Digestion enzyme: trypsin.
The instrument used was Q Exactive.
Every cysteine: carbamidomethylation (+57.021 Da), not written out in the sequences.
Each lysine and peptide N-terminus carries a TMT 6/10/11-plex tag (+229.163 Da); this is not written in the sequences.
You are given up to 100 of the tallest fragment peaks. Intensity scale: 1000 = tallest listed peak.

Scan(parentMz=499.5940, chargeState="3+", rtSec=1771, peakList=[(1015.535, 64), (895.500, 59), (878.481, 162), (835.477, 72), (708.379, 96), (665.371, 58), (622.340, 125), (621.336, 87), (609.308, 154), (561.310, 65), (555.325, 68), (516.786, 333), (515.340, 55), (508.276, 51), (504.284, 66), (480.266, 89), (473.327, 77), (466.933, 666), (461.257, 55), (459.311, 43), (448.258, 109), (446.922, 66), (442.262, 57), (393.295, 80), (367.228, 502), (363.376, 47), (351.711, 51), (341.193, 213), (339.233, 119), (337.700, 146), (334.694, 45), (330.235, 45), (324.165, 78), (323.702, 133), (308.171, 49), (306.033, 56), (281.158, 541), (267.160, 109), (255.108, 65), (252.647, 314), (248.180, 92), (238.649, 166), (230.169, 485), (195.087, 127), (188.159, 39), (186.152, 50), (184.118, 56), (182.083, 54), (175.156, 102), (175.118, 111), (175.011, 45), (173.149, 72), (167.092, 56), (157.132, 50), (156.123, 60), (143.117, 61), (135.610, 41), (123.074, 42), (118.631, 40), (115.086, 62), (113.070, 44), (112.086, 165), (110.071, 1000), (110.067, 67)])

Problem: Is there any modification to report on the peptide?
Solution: Affirmative: phosphorylation on S9.

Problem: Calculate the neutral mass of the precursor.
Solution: The expression (m/z − 1.00728) × 3 evaluates to 1495.760 Da.

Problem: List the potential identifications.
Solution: HHGLVERPS(+79.97)R
Confidence: almost certain

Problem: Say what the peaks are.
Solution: {"imm. H": 110.071, "prec-H3PO4+++": 466.933, "b3++": 281.158, "b1": 367.228, "cleaved tag": 230.169, "y9-H3PO4++": 516.786, "b2++": 252.647, "y3-H3PO4": 341.193, "imm. R-NH3": 112.086, "b4++": 337.700, "int HG": 195.087, "a1": 339.233, "y1": 175.118, "y8-H3PO4++": 448.258, "b2": 504.284, "b3": 561.310, "y8-H3PO4": 895.500, "b1++": 184.118, "int HG-CO": 167.092, "int HGL": 308.171}

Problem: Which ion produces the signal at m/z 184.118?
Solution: mz=184.118; ion=b1++; description=the first residue (H), charge 2+

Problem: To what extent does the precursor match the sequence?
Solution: The calculated m/z is 499.5943, so the error is -0.7 ppm.

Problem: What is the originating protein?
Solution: CREB-regulated transcription coactivator 3 (CRTC3, Q6UUV7), residues 91 to 100.

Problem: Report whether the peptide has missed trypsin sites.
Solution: No site was missed.